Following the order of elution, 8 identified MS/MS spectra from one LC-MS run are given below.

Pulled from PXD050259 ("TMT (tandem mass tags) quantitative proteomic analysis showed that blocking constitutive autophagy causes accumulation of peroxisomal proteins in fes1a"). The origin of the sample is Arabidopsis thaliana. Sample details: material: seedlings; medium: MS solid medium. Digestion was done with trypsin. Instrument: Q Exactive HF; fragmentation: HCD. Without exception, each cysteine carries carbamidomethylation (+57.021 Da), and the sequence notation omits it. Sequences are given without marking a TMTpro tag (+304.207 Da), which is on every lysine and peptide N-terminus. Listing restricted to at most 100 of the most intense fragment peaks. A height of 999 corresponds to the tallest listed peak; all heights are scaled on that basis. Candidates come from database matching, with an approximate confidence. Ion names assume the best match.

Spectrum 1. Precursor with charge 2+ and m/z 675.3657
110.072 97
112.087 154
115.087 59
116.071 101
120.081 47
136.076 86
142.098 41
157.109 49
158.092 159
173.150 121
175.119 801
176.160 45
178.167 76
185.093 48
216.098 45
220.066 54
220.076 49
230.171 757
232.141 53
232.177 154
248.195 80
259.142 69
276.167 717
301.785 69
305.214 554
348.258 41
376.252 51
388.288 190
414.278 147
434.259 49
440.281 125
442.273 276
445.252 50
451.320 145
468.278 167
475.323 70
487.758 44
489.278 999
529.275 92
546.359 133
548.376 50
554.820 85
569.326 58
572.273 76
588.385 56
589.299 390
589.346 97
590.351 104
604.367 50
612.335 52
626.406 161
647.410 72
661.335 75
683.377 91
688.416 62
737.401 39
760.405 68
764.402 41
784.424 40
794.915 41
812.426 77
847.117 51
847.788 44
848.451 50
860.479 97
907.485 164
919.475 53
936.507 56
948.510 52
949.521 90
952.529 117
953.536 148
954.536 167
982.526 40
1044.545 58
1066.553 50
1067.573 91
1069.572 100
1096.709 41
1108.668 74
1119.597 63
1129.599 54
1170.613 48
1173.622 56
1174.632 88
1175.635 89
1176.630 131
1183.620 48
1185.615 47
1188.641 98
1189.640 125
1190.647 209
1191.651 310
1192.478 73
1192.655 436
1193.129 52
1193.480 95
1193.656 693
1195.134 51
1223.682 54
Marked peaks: imm H 110.07, imm R-NH3 112.09, imm F 120.08, y(1)-H2O 157.11, y(1)-NH3 158.09, y(1) 175.12, int GGT 216.10, tag ion 305.21, a(1) 414.28, b(1) 442.27, b(7) 2+ 487.76, y(5) 489.28, b(8)-H2O 2+ 529.28, b(2) 589.35, b(2) isotope 590.35, y(7) 661.34, b(3) 688.42, y(8) 760.41, b(5) 860.48, y(9) 907.49, b(9) 1174.63, b(9) isotope 1175.64
Possible identities:
1. HFVGDGGTVR selected as M+1: very high, 98%
Elemental formula: C53[13C]7H94N16[15N]2O17; Calculated mass: 1347.7220 Da; Observed mass: 1348.717 Da (M+1 peak)

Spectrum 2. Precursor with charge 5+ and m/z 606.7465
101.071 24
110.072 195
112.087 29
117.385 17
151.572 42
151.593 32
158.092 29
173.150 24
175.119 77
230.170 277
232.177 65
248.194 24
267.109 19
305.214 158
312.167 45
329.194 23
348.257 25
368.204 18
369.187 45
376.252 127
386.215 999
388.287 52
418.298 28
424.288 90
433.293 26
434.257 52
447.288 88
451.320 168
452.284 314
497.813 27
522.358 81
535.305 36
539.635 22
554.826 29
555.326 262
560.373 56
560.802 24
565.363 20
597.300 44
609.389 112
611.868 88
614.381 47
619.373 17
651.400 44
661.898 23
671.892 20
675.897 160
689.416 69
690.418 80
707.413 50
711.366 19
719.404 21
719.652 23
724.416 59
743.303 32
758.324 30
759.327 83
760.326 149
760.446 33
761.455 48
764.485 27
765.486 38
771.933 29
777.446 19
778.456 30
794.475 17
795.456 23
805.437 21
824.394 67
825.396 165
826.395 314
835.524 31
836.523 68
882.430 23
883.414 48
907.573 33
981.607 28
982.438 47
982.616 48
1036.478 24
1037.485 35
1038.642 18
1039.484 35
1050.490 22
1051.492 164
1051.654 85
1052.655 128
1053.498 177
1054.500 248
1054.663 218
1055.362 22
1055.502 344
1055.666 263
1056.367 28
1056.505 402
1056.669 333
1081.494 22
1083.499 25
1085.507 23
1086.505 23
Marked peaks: imm Q 101.07, imm H 110.07, tag ion 305.21, a(1) 348.26, b(1) 376.25, b(3)-H2O 2+ 424.29, b(3) 2+ 433.29, y(1) 451.32, b(4) 2+ 497.81, b(9) 3+ 539.64, b(5) 2+ 555.33, y(3) 609.39, b(6) 2+ 611.87, y(6) 2+ 614.38, y(7) 2+ 671.89, b(7) 2+ 675.90, y(8) 2+ 707.41, y(4) 724.42, y(9) 2+ 771.93, y(5)-H2O 777.45, y(5) 795.46
Possible identities:
1. AGKEDIQHEADKAN(deam)GTK: very high, 99%
Elemental formula: C106[13C]28H221N27[15N]8O42; Calculated mass: 3028.6936 Da; Observed mass: 3028.696 Da

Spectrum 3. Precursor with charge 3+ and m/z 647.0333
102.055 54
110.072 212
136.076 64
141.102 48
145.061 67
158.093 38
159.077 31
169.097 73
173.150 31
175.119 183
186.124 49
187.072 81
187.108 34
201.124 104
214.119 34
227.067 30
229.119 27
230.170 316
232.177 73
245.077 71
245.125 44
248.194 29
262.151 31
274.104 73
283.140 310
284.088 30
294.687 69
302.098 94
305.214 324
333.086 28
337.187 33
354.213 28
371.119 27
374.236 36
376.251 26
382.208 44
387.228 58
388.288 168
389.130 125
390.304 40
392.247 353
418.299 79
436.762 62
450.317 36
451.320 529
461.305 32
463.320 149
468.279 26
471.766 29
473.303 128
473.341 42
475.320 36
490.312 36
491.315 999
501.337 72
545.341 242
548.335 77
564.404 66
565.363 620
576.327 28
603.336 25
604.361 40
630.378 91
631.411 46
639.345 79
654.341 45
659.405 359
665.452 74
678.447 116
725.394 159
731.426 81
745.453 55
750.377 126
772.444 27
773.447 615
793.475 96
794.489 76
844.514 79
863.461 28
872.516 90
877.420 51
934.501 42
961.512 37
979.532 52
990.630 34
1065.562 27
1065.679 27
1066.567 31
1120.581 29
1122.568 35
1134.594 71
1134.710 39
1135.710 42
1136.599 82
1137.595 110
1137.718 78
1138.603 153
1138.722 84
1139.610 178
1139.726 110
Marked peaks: imm E 102.06, int PA-CO 141.10, int SG 145.06, int GE-CO 159.08, int PA 169.10, int NV-CO 186.12, int GE 187.07, int VS 187.11, int DI-CO 201.12, int NV 214.12, int ED-H2O 227.07, int DI 229.12, int ED 245.08, int SGE 274.10, int PAN 283.14, int GED-H2O 284.09, int GED 302.10, tag ion 305.21, int VPAN 382.21, int SGED 389.13, b(1) 392.25, y(1) 451.32, a(2) 463.32, b(2)-H2O 473.30, b(2) 491.32, y(2)-NH3 548.34, y(2) 565.36, a(4) 631.41, b(4) 659.41, y(3) 678.45, a(5) 745.45, b(5) 773.45, y(4) 793.48, b(6) 872.52, y(6) 979.53, y(7) 1066.57
Possible identities:
1. SVPANVSGEDINK selected as M+1: very high, 99%
Elemental formula: C71[13C]14H142N18[15N]4O28; Calculated mass: 1937.0715 Da; Observed mass: 1938.078 Da (M+1 peak)

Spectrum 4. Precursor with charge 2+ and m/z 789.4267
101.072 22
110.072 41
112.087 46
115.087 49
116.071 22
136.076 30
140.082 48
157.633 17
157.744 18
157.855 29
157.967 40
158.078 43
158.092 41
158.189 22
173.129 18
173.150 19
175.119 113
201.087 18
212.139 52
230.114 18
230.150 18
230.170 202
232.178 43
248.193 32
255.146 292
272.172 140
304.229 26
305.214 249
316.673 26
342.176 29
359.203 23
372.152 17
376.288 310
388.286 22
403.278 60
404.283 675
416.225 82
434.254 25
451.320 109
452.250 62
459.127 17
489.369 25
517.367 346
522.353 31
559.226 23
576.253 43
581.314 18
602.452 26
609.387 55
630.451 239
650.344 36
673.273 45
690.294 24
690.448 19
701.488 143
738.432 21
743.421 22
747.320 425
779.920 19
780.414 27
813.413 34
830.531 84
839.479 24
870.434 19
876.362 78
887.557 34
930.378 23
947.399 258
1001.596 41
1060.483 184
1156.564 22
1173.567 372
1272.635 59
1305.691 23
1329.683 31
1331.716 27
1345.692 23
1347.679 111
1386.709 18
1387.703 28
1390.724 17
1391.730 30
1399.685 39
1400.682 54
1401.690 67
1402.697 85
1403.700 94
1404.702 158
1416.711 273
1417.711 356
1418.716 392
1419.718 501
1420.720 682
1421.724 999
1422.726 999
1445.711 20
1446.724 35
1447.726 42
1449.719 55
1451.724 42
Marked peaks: imm R-NH3 112.09, y(1)-NH3 158.09, y(1) 175.12, y(2)-NH3 255.15, y(2) 272.17, tag ion 305.21, y(3)-NH3 342.18, y(3) 359.20, int AEGN 372.15, a(1) 376.29, b(1) 404.28, y(4) 416.23, a(2) 489.37, b(2) 517.37, y(5)-NH3 559.23, y(5) 576.25, a(3) 602.45, b(3) 630.45, y(6)-NH3 673.27, y(6) 690.29, b(4) 701.49, y(7) 747.32, parent-H2O 2+ 779.92, parent-NH3 2+ 780.41, b(5) 830.53, y(8) 876.36, b(6) 887.56, y(9)-NH3 930.38, y(9) 947.40, b(7) 1001.60, y(10) 1060.48, y(11) 1173.57
Possible identities:
1. VLIAEGNCGSPR selected as M+1: very high, 99%
Elemental formula: C60[13C]7H114N18[15N]2O21S; Calculated mass: 1575.8364 Da; Observed mass: 1576.839 Da (M+1 peak)

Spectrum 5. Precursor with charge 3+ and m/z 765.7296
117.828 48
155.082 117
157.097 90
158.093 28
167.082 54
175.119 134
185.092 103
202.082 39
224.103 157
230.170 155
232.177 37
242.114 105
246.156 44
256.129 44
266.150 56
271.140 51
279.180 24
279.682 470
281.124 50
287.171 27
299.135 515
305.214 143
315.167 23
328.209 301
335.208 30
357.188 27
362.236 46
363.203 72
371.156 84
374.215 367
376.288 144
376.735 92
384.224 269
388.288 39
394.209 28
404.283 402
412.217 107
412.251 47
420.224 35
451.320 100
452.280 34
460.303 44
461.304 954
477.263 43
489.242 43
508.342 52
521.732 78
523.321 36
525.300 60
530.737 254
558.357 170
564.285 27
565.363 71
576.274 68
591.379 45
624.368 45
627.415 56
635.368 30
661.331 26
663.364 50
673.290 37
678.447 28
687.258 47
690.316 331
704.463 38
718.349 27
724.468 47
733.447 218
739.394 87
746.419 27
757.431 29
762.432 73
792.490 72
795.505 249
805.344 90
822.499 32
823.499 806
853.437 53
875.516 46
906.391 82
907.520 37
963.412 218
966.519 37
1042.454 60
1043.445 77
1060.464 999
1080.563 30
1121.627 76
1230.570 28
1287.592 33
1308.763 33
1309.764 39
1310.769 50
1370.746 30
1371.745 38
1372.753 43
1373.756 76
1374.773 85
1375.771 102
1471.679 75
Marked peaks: int GP 155.08, int PS-CO 157.10, y(1)-NH3 158.09, int PS-H2O 167.08, y(1) 175.12, int PS 185.09, int NS 202.08, int PSG-H2O 224.10, int PSG 242.11, y(2) 246.16, int APS 256.13, int PPA 266.15, int PSGG 299.14, tag ion 305.21, int SGGL 315.17, y(3)-NH3 357.19, int PPPA 363.20, int PGTD 371.16, y(3) 374.22, a(1) 376.29, b(1) 404.28, int PSGGL 412.22, b(2) 461.30, y(4) 489.24, y(10)-H2O 2+ 521.73, y(10) 2+ 530.74, b(3) 558.36, y(5) 576.27, y(6)-NH3 673.29, y(6) 690.32, a(6) 795.51, y(7) 805.34, b(6) 823.50, y(8) 906.39, y(9) 963.41, y(10)-H2O 1042.45, y(10)-NH3 1043.45, y(10) 1060.46, b(10) 1121.63, y(12) 1230.57, y(13) 1287.59, y(15) 1471.68
Possible identities:
1. VGPPPAPSGGLPGTDNSDQAR selected as M+1: very high, 99%
Elemental formula: C91[13C]7H157N27[15N]2O34; Calculated mass: 2293.1623 Da; Observed mass: 2294.167 Da (M+1 peak)

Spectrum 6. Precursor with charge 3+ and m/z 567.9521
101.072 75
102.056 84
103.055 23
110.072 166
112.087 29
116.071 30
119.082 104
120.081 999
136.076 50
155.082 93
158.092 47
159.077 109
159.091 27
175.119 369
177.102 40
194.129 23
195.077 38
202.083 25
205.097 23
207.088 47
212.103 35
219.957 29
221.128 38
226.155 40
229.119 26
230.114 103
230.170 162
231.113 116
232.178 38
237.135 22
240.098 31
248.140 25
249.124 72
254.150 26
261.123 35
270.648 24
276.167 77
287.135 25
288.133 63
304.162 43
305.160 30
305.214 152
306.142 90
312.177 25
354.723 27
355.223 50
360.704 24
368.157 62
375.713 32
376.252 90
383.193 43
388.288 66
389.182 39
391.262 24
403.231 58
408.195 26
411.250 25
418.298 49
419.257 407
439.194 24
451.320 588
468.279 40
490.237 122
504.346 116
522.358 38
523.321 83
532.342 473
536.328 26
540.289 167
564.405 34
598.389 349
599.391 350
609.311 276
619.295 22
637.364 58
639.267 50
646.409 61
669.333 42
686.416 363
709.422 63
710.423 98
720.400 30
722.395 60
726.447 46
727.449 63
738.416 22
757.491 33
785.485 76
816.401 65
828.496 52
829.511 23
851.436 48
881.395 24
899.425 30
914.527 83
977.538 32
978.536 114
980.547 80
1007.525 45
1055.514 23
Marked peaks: imm E 102.06, imm H 110.07, imm R-NH3 112.09, imm F 120.08, y(1)-NH3 158.09, y(1) 175.12, y(4) 2+ 270.65, tag ion 305.21, y(2) 312.18, b(1) 376.25, y(3) 411.25, b(2) 523.32, y(4) 540.29, b(3) 637.36, y(5) 669.33, b(4)-H2O 720.40, b(4) 738.42, y(6) 816.40
Possible identities:
1. AFNTM(ox)FEEVHR selected as M+1: very high, 98%
Elemental formula: C69[13C]7H114N18[15N]2O22S; Calculated mass: 1699.8313 Da; Observed mass: 1700.834 Da (M+1 peak)

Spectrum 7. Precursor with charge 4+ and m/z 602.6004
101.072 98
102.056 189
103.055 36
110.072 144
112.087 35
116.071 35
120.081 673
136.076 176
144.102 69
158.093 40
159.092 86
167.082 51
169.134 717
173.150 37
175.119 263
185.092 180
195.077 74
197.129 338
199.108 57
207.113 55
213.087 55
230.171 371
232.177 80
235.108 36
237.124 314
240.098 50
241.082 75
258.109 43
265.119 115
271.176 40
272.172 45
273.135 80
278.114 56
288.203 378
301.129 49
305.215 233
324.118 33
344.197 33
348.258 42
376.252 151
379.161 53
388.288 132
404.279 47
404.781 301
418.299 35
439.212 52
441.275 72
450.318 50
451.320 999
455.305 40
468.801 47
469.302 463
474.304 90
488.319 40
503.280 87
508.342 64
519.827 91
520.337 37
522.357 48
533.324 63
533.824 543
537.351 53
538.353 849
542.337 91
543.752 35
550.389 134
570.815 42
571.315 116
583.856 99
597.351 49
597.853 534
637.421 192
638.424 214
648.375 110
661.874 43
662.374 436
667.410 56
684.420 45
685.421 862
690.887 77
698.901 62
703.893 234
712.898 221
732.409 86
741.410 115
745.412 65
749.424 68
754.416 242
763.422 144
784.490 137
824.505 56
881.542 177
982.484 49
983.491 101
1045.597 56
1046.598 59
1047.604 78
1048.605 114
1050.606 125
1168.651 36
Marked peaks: imm Q 101.07, imm E 102.06, imm F 120.08, int PV-CO 169.13, int PV 197.13, int TP 199.11, int FS-CO 207.11, int FS 235.11, int EQ-H2O 240.10, int EQ 258.11, tag ion 305.22, int PVF 344.20, a(1) 348.26, b(1) 376.25, b(2) 2+ 404.78, y(5) 2+ 441.28, y(1) 451.32, b(3) 2+ 469.30, y(2)-H2O 520.34, b(4) 2+ 533.82, y(2) 538.35, b(5) 2+ 597.85, y(9)-H2O 2+ 661.87, b(6) 2+ 662.37, y(3)-H2O 667.41, y(3) 685.42, b(7)-H2O 2+ 703.89, b(7) 2+ 712.90, b(8)-H2O 2+ 754.42, b(8) 2+ 763.42, y(4) 784.49, y(5) 881.54
Possible identities:
1. AKEEQETTPVFSK selected as M+1: very high, 99%
Elemental formula: C89[13C]21H179N19[15N]6O33; Calculated mass: 2405.3624 Da; Observed mass: 2406.372 Da (M+1 peak)

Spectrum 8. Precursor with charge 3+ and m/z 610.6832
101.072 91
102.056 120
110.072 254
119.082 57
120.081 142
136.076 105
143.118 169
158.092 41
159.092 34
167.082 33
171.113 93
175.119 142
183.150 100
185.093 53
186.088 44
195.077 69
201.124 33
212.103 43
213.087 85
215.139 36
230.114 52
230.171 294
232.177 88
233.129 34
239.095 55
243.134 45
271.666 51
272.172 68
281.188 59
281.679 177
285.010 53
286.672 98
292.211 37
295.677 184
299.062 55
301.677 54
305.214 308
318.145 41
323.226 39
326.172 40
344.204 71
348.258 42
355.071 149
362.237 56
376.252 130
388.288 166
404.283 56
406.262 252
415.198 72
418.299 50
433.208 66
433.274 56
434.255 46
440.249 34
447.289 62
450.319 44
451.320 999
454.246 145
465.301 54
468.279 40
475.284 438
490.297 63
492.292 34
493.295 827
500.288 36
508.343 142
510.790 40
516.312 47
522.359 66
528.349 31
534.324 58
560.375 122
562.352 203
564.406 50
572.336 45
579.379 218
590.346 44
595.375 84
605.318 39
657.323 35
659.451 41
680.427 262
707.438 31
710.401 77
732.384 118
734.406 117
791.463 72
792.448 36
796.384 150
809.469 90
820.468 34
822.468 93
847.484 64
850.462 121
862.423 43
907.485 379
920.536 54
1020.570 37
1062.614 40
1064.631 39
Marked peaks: imm Q 101.07, imm E 102.06, imm Y 136.08, int GL-CO 143.12, int SP-H2O 167.08, int GL 171.11, int SP 185.09, int TQ-H2O 212.10, int LE-CO 215.14, int TQ 230.11, int LE 243.13, y(2)-NH3 2+ 281.68, tag ion 305.21, int PYG 318.15, b(1) 406.26, int PPYG 415.20, y(1) 451.32, a(2) 465.30, b(2)-H2O 475.28, b(2) 493.30, a(3) 562.35, b(3)-H2O 572.34, y(2) 579.38, b(3) 590.35, int PPYGLE 657.32, y(3) 680.43, y(4)-H2O 791.46, y(4)-NH3 792.45, y(4) 809.47, a(5) 822.47, b(5) 850.46, b(6) 907.49, b(7) 1020.57
Possible identities:
1. TSPPYGLETQK selected as M+1: very high, 99%
Elemental formula: C70[13C]14H135N15[15N]4O25; Calculated mass: 1828.0228 Da; Observed mass: 1829.028 Da (M+1 peak)